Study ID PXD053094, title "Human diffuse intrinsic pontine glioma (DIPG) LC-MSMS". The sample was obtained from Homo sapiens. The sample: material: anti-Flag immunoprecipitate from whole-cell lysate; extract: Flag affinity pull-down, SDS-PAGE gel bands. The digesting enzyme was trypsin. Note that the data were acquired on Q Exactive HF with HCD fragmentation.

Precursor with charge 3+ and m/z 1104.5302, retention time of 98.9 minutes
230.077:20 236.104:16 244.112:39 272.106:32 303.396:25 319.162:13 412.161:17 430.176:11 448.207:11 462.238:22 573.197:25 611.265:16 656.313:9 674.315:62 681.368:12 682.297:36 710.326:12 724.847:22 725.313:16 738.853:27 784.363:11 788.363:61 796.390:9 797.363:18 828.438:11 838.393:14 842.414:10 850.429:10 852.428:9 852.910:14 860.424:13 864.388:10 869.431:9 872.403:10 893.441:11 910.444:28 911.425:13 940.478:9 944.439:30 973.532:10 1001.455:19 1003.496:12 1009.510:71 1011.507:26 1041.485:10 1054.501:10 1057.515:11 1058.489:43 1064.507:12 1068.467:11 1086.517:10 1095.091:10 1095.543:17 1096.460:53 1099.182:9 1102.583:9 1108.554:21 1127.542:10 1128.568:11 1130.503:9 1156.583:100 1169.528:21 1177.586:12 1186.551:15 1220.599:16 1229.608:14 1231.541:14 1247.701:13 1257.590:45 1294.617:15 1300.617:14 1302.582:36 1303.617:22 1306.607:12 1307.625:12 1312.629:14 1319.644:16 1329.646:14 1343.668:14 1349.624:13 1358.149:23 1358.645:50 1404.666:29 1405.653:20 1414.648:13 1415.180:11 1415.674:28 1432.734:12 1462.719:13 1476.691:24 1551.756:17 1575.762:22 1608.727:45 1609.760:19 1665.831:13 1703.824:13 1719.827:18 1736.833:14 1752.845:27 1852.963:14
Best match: PC[Propionamide]GEDWLSHPLGIVQGFFAQNGVNPDWEK
Assignment confidence: 99%
Mods: propionamide on C2
Matched intensity: 40%
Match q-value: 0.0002
Protein's organism: Homo sapiens
Neutral mass: 3310.569 Da
Explained peaks: 244.112 -> a2; 272.106 -> b2; 462.238 -> y3; 573.197 -> b5; 656.313 -> y5-H2O; 674.315 -> y5; 682.297 -> b12^2; 738.853 -> b13^2; 788.363 -> y6; 852.428 -> b15^2; 869.431 -> y7-H2O; 872.403 -> b16-NH3^2; 944.439 -> y8; 1003.496 -> y18^2; 1054.501 -> b19-H2O^2; 1058.489 -> y9; 1096.460 -> b9; 1108.554 -> y20^2; 1127.542 -> b20^2; 1169.528 -> y10-NH3; 1186.551 -> y10; 1220.599 -> y22^2; 1257.590 -> y11; 1306.607 -> b11; 1319.644 -> b24^2; 1404.666 -> y12; 1476.691 -> b13; 1575.762 -> b14; 1608.727 -> y14; 1703.824 -> b15; 1736.833 -> y15